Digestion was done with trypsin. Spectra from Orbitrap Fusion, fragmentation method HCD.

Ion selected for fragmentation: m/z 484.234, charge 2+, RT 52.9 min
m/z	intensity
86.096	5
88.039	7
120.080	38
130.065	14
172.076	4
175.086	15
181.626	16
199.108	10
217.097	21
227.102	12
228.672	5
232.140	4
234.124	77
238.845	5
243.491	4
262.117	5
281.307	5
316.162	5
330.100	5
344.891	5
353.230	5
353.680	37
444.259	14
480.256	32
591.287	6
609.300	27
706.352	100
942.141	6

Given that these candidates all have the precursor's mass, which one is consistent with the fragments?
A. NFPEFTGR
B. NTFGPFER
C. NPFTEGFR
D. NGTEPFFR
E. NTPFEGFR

A, i.e. NFPEFTGR. How many b and y ions match? 6 for A, 0 for B, 1 for C, 0 for D and 0 for E.

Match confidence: 98%
Fragment annotation:
mz,ion
120.080,immonium F
199.108,internal-PE-CO
227.102,internal-PE
232.140,y2+
234.124,a2+
262.117,b2+
316.162,y3-NH3+
353.680,y6++
480.256,y4+
591.287,y5-H2O+
609.300,y5+
706.352,y6+